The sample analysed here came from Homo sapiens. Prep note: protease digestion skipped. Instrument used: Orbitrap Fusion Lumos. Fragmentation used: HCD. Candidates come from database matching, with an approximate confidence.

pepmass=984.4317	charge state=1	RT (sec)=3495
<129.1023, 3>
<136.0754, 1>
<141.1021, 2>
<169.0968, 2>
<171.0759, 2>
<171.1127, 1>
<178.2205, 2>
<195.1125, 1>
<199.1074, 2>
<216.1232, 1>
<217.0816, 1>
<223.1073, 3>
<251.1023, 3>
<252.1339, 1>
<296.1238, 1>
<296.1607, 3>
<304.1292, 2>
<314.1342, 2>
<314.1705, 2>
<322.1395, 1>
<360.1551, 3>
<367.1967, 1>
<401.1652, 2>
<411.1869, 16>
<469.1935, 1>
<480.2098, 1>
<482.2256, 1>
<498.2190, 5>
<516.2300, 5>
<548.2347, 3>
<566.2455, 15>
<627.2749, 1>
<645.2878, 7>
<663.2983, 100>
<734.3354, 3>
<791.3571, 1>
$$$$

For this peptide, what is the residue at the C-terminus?
The residue is phenylalanine (F).

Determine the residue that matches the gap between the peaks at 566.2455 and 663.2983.
The observed gap, 97.0528, agrees with the residue mass of proline (P), 97.0528.

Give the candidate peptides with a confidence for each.
SYAPPTDSF, very high, 99%

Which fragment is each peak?
y4 469.19
y5 566.25
y6 663.30
y7 734.34
b2 251.10
b3 322.14
y5-H2O 548.23
y6-H2O 645.29
a2 223.11
int. AP-CO 141.10
int. AP 169.10
int. PT-CO 171.11
int. PP 195.11
int. PT 199.11
int. TD 217.08
int. PTD-H2O 296.12
int. PPT 296.16
int. PTD 314.13
int. APPT 367.20
int. PTDS 401.17
int. PPTD 411.19
int. PPTDS 498.22
immonium Y 136.08

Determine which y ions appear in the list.
y4, y5, y6 and y7.

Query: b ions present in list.
b2 and b3.

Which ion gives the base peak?
The annotation at m/z 663.2983 is y6, which stands for the last 6 residues (PPTDSF), charge 1+.

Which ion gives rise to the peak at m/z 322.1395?
That's b3 at m/z 322.1395, in other words the first 3 residues (SYA), charge 1+.